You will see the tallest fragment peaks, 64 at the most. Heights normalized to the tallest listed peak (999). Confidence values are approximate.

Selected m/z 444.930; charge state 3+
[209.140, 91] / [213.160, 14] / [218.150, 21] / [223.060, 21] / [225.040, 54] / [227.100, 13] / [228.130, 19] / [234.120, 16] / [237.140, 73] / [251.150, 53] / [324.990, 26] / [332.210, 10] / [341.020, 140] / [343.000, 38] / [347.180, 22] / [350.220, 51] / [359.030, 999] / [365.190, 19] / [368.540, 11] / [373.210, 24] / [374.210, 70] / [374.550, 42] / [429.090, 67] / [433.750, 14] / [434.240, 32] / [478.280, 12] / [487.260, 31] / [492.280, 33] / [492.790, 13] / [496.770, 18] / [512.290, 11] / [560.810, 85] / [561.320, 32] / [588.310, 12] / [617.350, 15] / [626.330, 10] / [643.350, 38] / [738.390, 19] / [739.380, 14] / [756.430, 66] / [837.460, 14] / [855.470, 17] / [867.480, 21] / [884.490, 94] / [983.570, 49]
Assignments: b2 (213.160), b3-18 (332.210), b3 (350.220), internal HVQ (365.190), y3 (373.210), y9^3 (374.210), y7-18^2 (433.750), y7-17^2 (434.240), y8^2 (492.280), y4-17 (512.290), y9^2 (560.810), y10^2 (617.350), y5-17 (626.330), y5 (643.350), y6 (756.430), y7-17 (867.480), y7 (884.490), y8 (983.570)
Candidates:
- VLHVQLNRPEK, confident
Chemical formula: C59H101N19O16
Monoisotopic mass: 1331.7674 Da
Intensity explained: 26%
Cleavages seen: 7 of 10
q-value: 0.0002
Protein: Delta(3,5)-Delta(2,4)-dienoyl-CoA isomerase, mitochondrial (Ech1, Q62651)
Protein's organism: Rattus norvegicus
Measured neutral mass: 1331.768 Da

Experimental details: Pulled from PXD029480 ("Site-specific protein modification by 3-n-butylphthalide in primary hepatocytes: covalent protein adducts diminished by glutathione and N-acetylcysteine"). The sample was obtained from Rattus norvegicus. Enzyme used for proteolysis: trypsin. Acquisition was done on Q Exactive HF-X.